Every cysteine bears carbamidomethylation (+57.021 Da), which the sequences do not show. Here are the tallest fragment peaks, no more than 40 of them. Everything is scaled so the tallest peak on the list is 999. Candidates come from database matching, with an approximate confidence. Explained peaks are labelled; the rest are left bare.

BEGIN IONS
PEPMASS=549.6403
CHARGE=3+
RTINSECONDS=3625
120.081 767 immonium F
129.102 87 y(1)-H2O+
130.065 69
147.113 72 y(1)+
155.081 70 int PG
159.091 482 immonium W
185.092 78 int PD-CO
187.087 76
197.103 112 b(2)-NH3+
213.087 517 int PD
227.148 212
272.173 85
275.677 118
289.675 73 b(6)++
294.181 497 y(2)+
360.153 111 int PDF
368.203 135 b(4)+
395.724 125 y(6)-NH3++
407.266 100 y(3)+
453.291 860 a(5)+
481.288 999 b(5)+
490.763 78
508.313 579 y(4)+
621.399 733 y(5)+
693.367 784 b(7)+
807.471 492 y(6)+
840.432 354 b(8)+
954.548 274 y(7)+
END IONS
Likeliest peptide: GRPGIPDFWLTIFK, 99%
Modifications: none
Formula: C81H119N19O18
Calculated mass: 1645.8980 Da
Mass error: +0.6 ppm
Intensity explained: 93%
Order taken from the database: G1-G4

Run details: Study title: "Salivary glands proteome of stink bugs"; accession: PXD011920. The sample: material: salivary glands (mature females); extract: soluble protein, trypsin digest. Proteolysis: trypsin. The peptides were measured on Q Exactive Plus.